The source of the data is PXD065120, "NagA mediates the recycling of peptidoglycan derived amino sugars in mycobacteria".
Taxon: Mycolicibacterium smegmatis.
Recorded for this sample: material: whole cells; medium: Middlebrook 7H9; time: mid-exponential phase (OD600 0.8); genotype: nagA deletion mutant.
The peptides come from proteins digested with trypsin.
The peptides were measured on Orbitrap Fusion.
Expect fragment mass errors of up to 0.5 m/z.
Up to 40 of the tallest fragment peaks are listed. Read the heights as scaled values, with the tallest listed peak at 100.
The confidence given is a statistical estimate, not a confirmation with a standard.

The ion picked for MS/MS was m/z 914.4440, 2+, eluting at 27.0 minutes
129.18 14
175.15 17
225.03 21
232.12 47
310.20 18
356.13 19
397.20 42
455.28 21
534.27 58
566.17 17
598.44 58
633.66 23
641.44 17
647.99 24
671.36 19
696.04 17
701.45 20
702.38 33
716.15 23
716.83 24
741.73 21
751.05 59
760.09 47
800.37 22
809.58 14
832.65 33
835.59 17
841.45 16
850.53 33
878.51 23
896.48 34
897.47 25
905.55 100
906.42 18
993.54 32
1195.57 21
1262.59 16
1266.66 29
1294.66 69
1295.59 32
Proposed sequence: EAIHDGRVDMAVHSYK, probability 0.99
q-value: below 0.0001 | Source protein: Porphobilinogen deaminase (hemC, A0QR18) | Position in protein: 67-82 | Precursor neutral mass: 1826.873 Da
Peak labels:
ion	m/z
y2	310.20
y3	397.20
y4	534.27
y7	835.59
y11	1262.59
b5	566.17
b8	878.51
b9	993.54
b11	1195.57
b11^2	598.44
b12	1294.66
b12^2	647.99
b14^2	760.09
y1-H2O	129.18
a12	1266.66
prec-H2O^2	905.55
b12 13C	1295.59